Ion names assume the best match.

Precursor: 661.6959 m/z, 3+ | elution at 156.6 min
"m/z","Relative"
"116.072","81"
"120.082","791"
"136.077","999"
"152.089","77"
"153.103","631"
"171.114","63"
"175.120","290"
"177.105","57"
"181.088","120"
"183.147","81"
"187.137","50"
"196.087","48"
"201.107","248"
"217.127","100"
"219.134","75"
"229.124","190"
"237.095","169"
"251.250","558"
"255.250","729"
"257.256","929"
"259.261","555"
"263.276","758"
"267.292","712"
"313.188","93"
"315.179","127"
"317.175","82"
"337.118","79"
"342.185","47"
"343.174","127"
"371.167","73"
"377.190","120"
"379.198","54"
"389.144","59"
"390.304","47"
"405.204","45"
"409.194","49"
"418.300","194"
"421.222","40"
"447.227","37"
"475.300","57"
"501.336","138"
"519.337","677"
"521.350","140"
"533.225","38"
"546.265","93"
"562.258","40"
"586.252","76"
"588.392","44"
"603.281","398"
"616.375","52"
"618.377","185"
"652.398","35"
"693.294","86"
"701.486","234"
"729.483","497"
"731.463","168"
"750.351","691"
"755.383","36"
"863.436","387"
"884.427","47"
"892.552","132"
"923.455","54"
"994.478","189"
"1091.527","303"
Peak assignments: 175.120: y(1) +R, 546.265: y(5), 603.281: y(6) +G, 750.351: y(7) +F, 863.436: y(8) +L, 994.478: y(9) +M, 1091.527: y(10) +P, 418.300: b(1) +[TMTpro]-L, 519.337: b(2) +T, 729.483: b(4) +PL, 892.552: b(5) +Y, 586.252: y(6)-NH3, 501.336: b(2)-H2O, 390.304: a(1), 701.486: a(4), 342.185: int(PML), 120.082: imm F, 136.077: imm Y
Suggested sequence: [TMTpro]-LTPLYPMLFGGGQER
Probability correct: 99%
Runners-up: n/a
Modified residues: a TMTpro tag on the N-terminus; Formula: C85[13C]7H144N20[15N]2O24S; Precursor mass error: +1.9 ppm; Intensity explained: 43%; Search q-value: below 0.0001; Precursor neutral mass: 1982.066 Da; Order not shown by the fragments: P3-L4, G11-E14

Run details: The sample was taken from Cricetulus griseus. Sample details: run type: fraction series; strain: CHO-K1 GS; material: cells; extract: tryptic peptides, high pH reversed-phase fraction; fraction: fraction 4. Digestion of the proteins employed trypsin. Instrument of acquisition: timsTOF Pro.